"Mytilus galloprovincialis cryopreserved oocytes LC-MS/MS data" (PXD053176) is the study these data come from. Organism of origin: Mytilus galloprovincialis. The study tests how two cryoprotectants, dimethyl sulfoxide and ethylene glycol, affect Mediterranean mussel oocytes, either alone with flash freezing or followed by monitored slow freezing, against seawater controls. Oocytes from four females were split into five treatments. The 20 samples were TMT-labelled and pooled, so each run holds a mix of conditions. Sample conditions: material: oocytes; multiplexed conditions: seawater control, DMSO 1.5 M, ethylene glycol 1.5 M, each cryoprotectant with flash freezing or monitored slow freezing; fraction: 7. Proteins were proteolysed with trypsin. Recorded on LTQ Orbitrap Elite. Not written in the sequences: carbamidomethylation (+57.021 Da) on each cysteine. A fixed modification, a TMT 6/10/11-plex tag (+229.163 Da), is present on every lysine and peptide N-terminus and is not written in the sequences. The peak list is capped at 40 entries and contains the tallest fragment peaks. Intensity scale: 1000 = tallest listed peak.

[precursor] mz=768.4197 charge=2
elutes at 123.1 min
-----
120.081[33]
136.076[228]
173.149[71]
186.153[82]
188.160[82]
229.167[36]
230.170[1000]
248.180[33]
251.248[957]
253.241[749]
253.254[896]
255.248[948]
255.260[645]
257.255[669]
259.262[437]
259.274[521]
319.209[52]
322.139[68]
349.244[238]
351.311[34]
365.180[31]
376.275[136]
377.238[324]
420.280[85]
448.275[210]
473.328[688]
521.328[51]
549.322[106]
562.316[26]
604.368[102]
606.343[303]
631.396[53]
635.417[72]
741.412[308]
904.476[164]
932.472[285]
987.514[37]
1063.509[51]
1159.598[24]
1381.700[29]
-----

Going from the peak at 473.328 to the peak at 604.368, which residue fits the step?
The residue matching the gap of 131.040 is methionine (M), residue mass 131.040.

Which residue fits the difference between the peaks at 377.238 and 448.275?
The difference is 71.037, which corresponds to alanine (A), residue mass 71.037.

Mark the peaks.
* 120.081 = imm F
* 136.076 = imm Y
* 230.170 = intact tag
* 322.139 = int TGY
* 349.244 = a1
* 376.275 = y1
* 377.238 = b1
* 420.280 = a2
* 448.275 = b2
* 473.328 = y2
* 521.328 = a3
* 549.322 = b3
* 604.368 = y3
* 606.343 = b4
* 904.476 = a6
* 932.472 = b6
* 987.514 = y6
* 1063.509 = b7
* 1159.598 = y8

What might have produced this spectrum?
FATGYYMPK - 99%

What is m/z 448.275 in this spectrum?
Ion b2 is the peak at m/z 448.275: the first 2 residues (FA), charge 1+.

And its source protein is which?
U3 small nucleolar RNA-associated protein 19 (MGAL_10B074405, A0A8B6CMH0), residues 485 to 493.